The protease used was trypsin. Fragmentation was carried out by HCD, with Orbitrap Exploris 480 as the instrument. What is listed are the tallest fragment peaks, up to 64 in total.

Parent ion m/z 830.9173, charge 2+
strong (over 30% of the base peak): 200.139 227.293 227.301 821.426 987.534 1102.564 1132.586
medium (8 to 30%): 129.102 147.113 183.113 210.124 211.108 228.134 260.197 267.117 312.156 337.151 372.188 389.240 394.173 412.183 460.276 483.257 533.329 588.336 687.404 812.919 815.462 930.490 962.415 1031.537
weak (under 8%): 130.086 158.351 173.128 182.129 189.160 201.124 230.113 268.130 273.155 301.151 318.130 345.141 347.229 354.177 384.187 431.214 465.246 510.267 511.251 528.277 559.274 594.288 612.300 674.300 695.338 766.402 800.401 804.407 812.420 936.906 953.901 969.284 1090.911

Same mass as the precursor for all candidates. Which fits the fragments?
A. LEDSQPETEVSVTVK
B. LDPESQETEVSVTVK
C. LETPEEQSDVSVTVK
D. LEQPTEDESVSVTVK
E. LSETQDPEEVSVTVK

E
Matched b and y ions stand at 3 for A, 3 for B, 3 for C, 3 for D and 9 for E.

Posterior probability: 99%
Fragment annotation: [(147.113, "y1+"), (347.229, "y3+"), (533.329, "y5+"), (987.534, "y9+"), (1102.564, "y10+"), (201.124, "b2+"), (431.214, "b4+"), (559.274, "b5+"), (674.300, "b6+"), (129.102, "y1-H2O+"), (130.086, "y1-NH3+"), (183.113, "b2-H2O+"), (312.156, "b3-H2O+"), (173.128, "a2+")]